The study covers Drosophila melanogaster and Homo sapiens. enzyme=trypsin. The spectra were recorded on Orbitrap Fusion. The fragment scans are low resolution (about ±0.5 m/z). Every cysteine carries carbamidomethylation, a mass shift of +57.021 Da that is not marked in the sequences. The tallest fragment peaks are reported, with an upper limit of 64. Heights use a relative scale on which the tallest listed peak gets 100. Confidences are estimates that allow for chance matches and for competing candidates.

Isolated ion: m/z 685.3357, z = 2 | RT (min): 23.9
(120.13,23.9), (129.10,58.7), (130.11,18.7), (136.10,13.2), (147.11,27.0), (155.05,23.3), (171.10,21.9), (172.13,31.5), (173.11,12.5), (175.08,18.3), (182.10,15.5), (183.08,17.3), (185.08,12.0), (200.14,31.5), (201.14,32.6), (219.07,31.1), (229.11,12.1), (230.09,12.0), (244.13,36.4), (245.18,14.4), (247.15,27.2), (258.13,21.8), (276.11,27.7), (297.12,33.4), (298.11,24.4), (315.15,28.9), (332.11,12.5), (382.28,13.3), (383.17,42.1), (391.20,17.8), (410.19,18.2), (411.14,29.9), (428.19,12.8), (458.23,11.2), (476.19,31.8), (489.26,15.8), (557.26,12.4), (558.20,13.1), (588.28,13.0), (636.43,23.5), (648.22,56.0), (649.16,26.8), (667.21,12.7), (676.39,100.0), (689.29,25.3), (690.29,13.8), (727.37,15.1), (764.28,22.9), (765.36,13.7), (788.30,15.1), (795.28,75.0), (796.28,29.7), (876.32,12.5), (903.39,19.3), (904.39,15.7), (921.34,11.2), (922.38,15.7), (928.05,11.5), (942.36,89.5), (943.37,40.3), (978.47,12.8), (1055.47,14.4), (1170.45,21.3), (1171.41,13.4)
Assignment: QADIFFGDTVEK
Conf.: 99%
Formula: C62H92N14O21 | Theoretical neutral mass: 1368.6561 Da | Mass error: +0.5 ppm | Intensity explained: 59% | Neutral mass: 1368.657 Da | Order taken from the database: Q1-A2, G7-D8, T9-V10
Peak identities: 147.11: y1, 276.11: y2, 476.19: y4, 648.22: y6, 795.28: y7, 942.36: y8, 1055.47: y9, 1170.45: y10, 200.14: b2, 315.15: b3, 428.19: b4, 129.10: y1-18, 258.13: y2-18, 458.23: y4-18, 182.10: b2-18, 183.08: b2-17, 297.12: b3-18, 410.19: b4-18, 411.14: b4-17, 557.26: b5-18, 558.20: b5-17, 876.32: b8-18, 172.13: a2, 676.39: precursor-18^2+, 120.13: imm. F, 649.16: y6 isotope, 796.28: y7 isotope, 943.37: y8 isotope, 1171.41: y10 isotope